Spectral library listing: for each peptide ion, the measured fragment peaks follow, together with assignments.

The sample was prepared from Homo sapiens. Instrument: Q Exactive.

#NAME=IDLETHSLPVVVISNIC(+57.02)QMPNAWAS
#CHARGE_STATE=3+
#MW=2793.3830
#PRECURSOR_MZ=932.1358
197.129 : 11.4 = PV internal
199.144 : 4.9 = VV internal
200.139 : 5.6
201.124 : 8.6 = a2
202.082 : 7.4 = SN internal
212.103 : 37.7 = PN internal
213.160 : 5.5 = VI internal
230.129 : 12.7 = AW-CO internal
258.124 : 23.0 = AW internal
282.182 : 7.7
283.140 : 50.7 = PNA internal
289.097 : 22.1 = C(+57.02)Q internal
296.197 : 15.8 = PVV internal
297.156 : 5.4 = ISN-H2O internal
315.168 : 11.6 = ISN internal
363.166 : 6.5 = y3
395.268 : 10.0 = PVVV internal
402.181 : 6.2 = IC(+57.02)Q internal
414.180 : 11.0 = MPNA internal
420.139 : 14.4 = C(+57.02)QM internal
424.198 : 8.6
428.249 : 5.9 = ISNI internal
441.227 : 19.2
469.220 : 16.9 = PNAW internal
503.765 : 15.8 = b9 2+
508.350 : 5.4 = PVVVI internal
512.258 : 7.2
525.212 : 9.5
527.321 : 5.2
539.298 : 10.2
540.255 : 13.6 = PNAWA internal
546.292 : 6.2
553.302 : 18.6 = b10 2+
572.272 : 7.1
588.839 : 12.9
595.825 : 5.7
600.260 : 5.1
602.834 : 40.4 = b11 2+
627.288 : 8.7 = y6-H2O
645.300 : 28.1 = y6
652.368 : 24.1 = b12 2+
681.356 : 10.5
685.244 : 11.1
702.262 : 9.9
708.905 : 4.9 = b13 2+
709.341 : 9.7
734.291 : 10.1
743.422 : 4.9 = b14-H2O 2+
752.419 : 6.3 = b14 2+
768.387 : 5.8 = a7
776.346 : 5.2 = y7
778.371 : 18.4 = b7-H2O
781.377 : 5.3
796.384 : 35.9 = b7
800.449 : 5.9 = b15-H2O 2+
822.507 : 6.2
830.350 : 4.8
847.388 : 5.9
863.459 : 6.8
865.990 : 10.2 = b16 2+
878.440 : 8.8
881.463 : 9.4 = a8
891.456 : 46.3 = b8-H2O
905.469 : 5.6
909.469 : 98.3 = b8
929.405 : 5.2
946.459 : 5.8
959.391 : 5.0
984.497 : 5.2
992.516 : 13.3
1006.522 : 6.0 = b9
1008.529 : 5.7
1016.432 : 12.2
1046.532 : 6.1
1071.515 : 6.0
1072.503 : 5.0
1087.574 : 5.2 = b10-H2O
1091.566 : 14.4
1098.541 : 8.6
1105.592 : 91.6 = b10
1129.510 : 8.1
1176.648 : 6.9 = a11
1190.632 : 6.8
1191.630 : 7.1
1194.595 : 4.8
1204.661 : 100.0 = b11
1224.597 : 5.4
1230.639 : 9.1
1232.623 : 6.9
1303.729 : 72.6 = b12
1320.642 : 4.8
1327.636 : 5.9
1394.708 : 5.1
1416.810 : 22.1 = b13
1418.801 : 6.4
1503.812 : 5.9
1523.764 : 5.4
1617.868 : 9.8 = b15
1730.964 : 9.6 = b16
2150.059 : 6.5
Confidence: 99%

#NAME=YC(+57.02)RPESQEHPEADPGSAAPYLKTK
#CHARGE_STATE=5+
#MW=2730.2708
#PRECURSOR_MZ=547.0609
196.108 : 1.5
198.088 : 1.5
199.108 : 2.5 = PE-CO internal
224.103 : 13.6
227.103 : 3.4 = PE internal
230.150 : 2.3 = y2-H2O
233.129 : 11.7 = PY-CO internal
242.133 : 3.9
242.187 : 6.7 = LK internal
248.161 : 7.2 = y2
249.161 : 1.9 = y2 isotope
257.140 : 1.5
261.124 : 13.2 = PY internal
267.145 : 1.4
274.188 : 3.3
298.141 : 3.1 = PEA internal
303.146 : 5.4
326.141 : 1.5
335.069 : 1.5
339.130 : 1.4
351.063 : 1.5
354.144 : 1.6
358.245 : 2.3 = y3-H2O
366.225 : 3.8 = y6-H2O 2+
374.208 : 8.3 = PYL internal
375.233 : 20.1 = y6 2+
376.258 : 7.8 = y3
377.042 : 2.3
381.073 : 1.9
395.159 : 1.5
410.751 : 2.6 = y7 2+
413.167 : 17.6 = PEAD internal
425.173 : 2.9
430.663 : 1.4
434.176 : 3.9
452.186 : 1.9
471.331 : 2.0 = y4-H2O
480.203 : 3.1 = b3
489.340 : 12.8 = y4
495.698 : 2.0
502.303 : 5.7 = PYLK internal
506.296 : 1.9 = YLKT internal
533.888 : 13.2 = b13 3+
550.223 : 1.7
567.242 : 2.1 = PEADPG internal
567.319 : 2.3
580.254 : 3.9
594.248 : 7.4 = b9 2+
602.252 : 1.5
603.353 : 4.7 = PYLKT internal
608.256 : 1.5
621.367 : 1.5
622.299 : 2.1
634.392 : 1.4 = y5-H2O
636.266 : 3.2
638.780 : 3.6
639.294 : 2.5
641.333 : 1.4
652.404 : 16.6 = y5
654.271 : 1.4
661.281 : 1.9
669.333 : 2.9
679.276 : 1.6
693.300 : 1.9
706.299 : 1.9 = b5
707.298 : 9.1 = b11 2+
718.797 : 10.5
728.819 : 2.2
731.442 : 2.6 = y6-H2O
739.379 : 1.6
742.817 : 9.2 = b12 2+
749.458 : 44.1 = y6
777.317 : 2.7
791.325 : 5.3 = b13-H2O 2+
791.823 : 5.9 = b13-NH3 2+
796.344 : 1.6
800.330 : 100.0 = b13 2+
820.489 : 4.1 = y7
821.503 : 2.0 = y7 isotope
830.347 : 2.2
839.352 : 1.6
848.855 : 1.7 = b14 2+
863.374 : 1.7
867.343 : 2.2
868.863 : 2.1
877.367 : 23.9 = b15 2+
887.367 : 1.7
891.531 : 1.8 = y8
894.357 : 2.2
911.878 : 18.3 = b16-H2O 2+
920.884 : 4.4 = b16 2+
921.385 : 6.8 = b7
947.398 : 1.6 = b17-H2O 2+
1022.447 : 2.5 = a8
1024.431 : 3.9
1050.432 : 11.1 = b8
1120.465 : 1.7
1159.498 : 3.5 = a9
1187.492 : 25.7 = b9
1599.651 : 1.5 = b13
Confidence: 99%

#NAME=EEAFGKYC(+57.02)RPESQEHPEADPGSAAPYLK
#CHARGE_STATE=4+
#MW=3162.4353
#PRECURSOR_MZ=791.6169
227.103 : 19.6 = PE internal
230.115 : 2.9 = SAA internal
231.098 : 25.0 = a2
233.128 : 17.3 = PY-CO internal
241.082 : 17.7 = b2-H2O
242.115 : 5.5 = PGS internal
259.093 : 23.4 = b2
260.197 : 21.7 = y2
261.124 : 18.2 = PY internal
274.188 : 13.0
284.125 : 3.9 = ADP internal
298.140 : 10.3 = PEA internal
312.117 : 11.6 = b3-H2O
313.151 : 2.9 = PGSA internal
327.202 : 3.9
330.129 : 16.3 = b3
374.207 : 10.0 = PYL internal
384.189 : 7.5 = PGSAA internal
395.156 : 3.4
413.167 : 49.1 = PEAD internal
423.260 : 7.7 = y3
445.247 : 2.7 = APYL internal
452.250 : 14.5 = y9 2+
520.313 : 74.2 = y4
550.224 : 3.0
591.351 : 13.6 = y5
644.306 : 3.2 = b6-H2O
658.331 : 17.4 = y13 2+
662.390 : 7.9 = y6
672.811 : 2.6
686.810 : 3.7
686.969 : 3.0
708.301 : 6.0 = PESQEH internal
719.415 : 2.8
727.346 : 2.7
748.318 : 8.3
749.424 : 9.8 = y7
754.325 : 9.8 = b19 3+
760.344 : 2.7
760.840 : 6.7
782.375 : 3.1 = y15-H2O 2+
783.369 : 3.7
787.367 : 7.3 = precursor-NH3 4+
795.867 : 11.1
796.360 : 12.2
800.340 : 8.8
800.831 : 3.1
806.446 : 16.5 = y8
816.468 : 14.7
817.459 : 7.1
823.024 : 3.2
829.023 : 8.3
847.368 : 3.3 = b14-H2O 2+
852.386 : 2.7
852.708 : 2.6
856.371 : 2.9 = b14 2+
873.407 : 3.0
892.893 : 6.6
893.389 : 8.0
896.445 : 2.9
896.758 : 6.0
901.899 : 12.7
903.495 : 100.0 = y9
910.902 : 7.8
911.406 : 10.5
915.899 : 15.1 = b15-H2O 2+
924.905 : 16.2 = b15 2+
934.416 : 10.1
966.419 : 5.9
969.459 : 3.8
973.531 : 6.3
1001.942 : 3.5
1002.454 : 7.7
1018.534 : 13.2 = y10
1025.489 : 2.5
1038.458 : 2.9
1050.454 : 2.5
1084.465 : 2.6
1089.547 : 14.6 = y11
1121.986 : 12.3 = b19-H2O 2+
1130.977 : 7.8 = b19 2+
1131.492 : 12.3 = b19 2+ isotope
1157.582 : 2.9
1158.017 : 2.8
1160.584 : 38.0
1187.504 : 3.1
1217.581 : 2.8
1218.593 : 8.1 = y12
1235.547 : 3.1
1236.577 : 2.7
1243.031 : 2.9 = b22-NH3 2+
1315.650 : 10.0 = y13
1316.674 : 11.2 = y13 isotope
1322.579 : 6.4 = b24 2+
1372.601 : 6.8
1519.692 : 2.8
1556.645 : 2.7
1590.733 : 3.6
1849.800 : 2.9
2410.115 : 2.7
Confidence: 99%